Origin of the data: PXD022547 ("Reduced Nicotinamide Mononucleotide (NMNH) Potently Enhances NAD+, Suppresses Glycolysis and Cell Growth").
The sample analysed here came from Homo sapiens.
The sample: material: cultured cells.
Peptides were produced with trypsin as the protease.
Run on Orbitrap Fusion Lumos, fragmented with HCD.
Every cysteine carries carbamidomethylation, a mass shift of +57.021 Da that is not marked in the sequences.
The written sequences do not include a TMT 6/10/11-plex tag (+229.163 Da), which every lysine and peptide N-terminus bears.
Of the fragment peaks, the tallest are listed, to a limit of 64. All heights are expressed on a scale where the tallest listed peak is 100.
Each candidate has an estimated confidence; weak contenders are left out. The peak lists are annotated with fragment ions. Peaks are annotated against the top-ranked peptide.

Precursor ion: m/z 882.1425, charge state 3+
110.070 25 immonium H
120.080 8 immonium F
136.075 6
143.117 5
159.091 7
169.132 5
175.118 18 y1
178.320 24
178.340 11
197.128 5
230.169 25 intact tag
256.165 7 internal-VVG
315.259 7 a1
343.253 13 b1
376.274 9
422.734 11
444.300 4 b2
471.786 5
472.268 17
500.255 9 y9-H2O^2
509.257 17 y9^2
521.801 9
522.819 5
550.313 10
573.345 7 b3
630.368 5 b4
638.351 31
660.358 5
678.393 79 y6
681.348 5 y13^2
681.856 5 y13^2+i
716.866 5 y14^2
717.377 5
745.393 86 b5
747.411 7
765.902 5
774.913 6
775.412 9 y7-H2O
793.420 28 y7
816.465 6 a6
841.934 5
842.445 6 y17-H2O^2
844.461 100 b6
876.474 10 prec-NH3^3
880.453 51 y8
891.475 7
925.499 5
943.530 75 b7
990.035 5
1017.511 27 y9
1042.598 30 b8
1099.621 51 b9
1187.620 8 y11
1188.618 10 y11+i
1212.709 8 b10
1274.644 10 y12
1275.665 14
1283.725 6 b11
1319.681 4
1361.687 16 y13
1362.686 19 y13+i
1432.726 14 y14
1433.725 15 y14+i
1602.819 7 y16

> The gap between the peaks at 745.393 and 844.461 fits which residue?
The separation is 99.068, consistent with valine (V) at residue mass 99.068.

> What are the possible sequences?
- ITEGDVVVGIASSGLHSN[Deamidated]GFSLVR, firm

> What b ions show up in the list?
b1, b2, b3, b4, b5, b6, b7, b8, b9, b10 and b11.